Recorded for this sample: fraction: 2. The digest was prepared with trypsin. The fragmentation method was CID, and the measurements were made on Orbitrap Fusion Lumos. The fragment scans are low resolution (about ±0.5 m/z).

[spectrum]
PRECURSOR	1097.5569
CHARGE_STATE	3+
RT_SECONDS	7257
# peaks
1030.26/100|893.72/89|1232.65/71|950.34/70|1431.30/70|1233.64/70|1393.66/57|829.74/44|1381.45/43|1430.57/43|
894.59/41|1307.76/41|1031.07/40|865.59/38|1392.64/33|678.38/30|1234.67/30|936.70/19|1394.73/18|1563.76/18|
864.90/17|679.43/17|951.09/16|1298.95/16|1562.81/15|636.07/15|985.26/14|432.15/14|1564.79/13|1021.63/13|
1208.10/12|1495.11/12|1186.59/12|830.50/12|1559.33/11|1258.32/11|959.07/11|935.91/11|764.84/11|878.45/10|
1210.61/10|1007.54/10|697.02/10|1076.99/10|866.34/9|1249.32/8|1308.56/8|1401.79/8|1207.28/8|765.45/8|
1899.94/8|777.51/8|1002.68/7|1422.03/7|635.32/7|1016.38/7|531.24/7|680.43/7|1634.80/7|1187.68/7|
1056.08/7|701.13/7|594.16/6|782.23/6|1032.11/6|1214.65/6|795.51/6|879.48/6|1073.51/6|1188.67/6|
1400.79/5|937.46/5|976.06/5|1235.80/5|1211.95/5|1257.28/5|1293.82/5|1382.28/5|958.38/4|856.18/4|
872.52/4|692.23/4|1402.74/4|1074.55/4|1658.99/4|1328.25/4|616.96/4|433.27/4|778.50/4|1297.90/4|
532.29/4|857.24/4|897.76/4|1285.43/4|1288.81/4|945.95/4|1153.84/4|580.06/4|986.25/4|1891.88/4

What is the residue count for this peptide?
Number of residues: 26.

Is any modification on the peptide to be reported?
Yes, report a TMT 6/10/11-plex tag on the N-terminus and carbamidomethylation on C16.

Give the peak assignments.
y3 +QER (432.15), y4 +V (531.24), y5 +F (678.38), y7 +TV (878.45), y8 +E (1007.54), y10 +PQ (1232.65), y10++ (616.96), y11 +C(cam) (1392.64), y11++ (697.02), y13 +GL (1562.81), y13++ (782.23), y16++ +QEA (945.95), y17++ +L (1002.68), y24++ (1431.30), b5 (795.51), b6 +Y (958.38), b7 +D (1073.51), b8 +I (1186.59), b10 +TL (1400.79), b10++ (701.13), b11++ +Q (764.84), b12++ +E (829.74), b13++ +A (864.90), b14++ +G (893.72), b15++ +L (950.34), b16++ +C(cam) (1030.26), b19++ +PQE (1207.28), b23++ (1430.57), y10-H2O (1214.65), y3 M+1 (433.27), y5 M+1 (679.43), y7 M+1 (879.48), b7 M+1 (1074.55), b8 M+1 (1187.68), y10 M+1 (1233.64), y13 M+1 (1563.76)

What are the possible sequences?
- (tmt)-LSHLDYDITLQEAGLC(cam)PQETVFVQER (99%)

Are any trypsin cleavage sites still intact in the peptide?
It has none.

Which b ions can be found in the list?
b5, b6, b7, b8, b10, b11, b12, b13, b14, b15, b16, b19 and b23.

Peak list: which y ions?
y3, y4, y5, y7, y8, y10, y11, y13, y16, y17 and y24.